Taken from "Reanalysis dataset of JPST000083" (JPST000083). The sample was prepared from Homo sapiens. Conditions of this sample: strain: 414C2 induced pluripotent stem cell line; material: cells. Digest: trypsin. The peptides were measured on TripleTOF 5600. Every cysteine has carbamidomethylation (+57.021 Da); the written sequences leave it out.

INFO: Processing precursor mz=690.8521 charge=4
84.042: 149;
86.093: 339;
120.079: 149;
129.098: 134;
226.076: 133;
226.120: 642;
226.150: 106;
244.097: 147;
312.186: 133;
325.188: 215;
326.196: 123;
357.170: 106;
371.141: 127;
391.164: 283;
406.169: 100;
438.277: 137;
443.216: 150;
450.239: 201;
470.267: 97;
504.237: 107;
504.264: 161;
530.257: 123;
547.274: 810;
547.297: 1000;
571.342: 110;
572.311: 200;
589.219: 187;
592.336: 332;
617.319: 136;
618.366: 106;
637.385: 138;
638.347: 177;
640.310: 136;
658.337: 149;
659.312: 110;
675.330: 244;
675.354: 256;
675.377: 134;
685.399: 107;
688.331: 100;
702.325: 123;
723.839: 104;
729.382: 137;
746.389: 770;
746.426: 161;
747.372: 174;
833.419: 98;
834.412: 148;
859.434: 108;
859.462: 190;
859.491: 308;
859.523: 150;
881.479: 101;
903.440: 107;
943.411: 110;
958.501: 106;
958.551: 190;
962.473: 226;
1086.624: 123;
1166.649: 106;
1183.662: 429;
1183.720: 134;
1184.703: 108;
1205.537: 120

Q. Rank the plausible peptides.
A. FQDLLSEENESTALPQVLAQPSTSR
Posterior probability: 99%
Other possibilities: none

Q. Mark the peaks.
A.
m/z 547.27: y5
m/z 746.39: y7
m/z 1183.66: y11
m/z 592.34: y11(2+)
m/z 391.16: b3
m/z 675.35: y6
m/z 962.47: b8
m/z 450.24: y4
m/z 859.46: y8
m/z 958.55: y9
m/z 120.08: imm. F
m/z 438.28: internal LPQV
m/z 617.32: b5
m/z 675.38: y13-H2O(2+)
m/z 530.26: y5-NH3
m/z 1086.62: y10
m/z 1205.54: b10
m/z 504.24: b4
m/z 1166.65: y11-NH3
m/z 833.42: b7
m/z 470.27: internal QDLL

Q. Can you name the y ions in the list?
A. y4, y5, y6, y7, y8, y9, y10 and y11.

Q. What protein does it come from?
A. Serine/threonine-protein kinase Chk2 (CHEK2, O96017), residues 495 to 519.

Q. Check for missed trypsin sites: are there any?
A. Count: 0.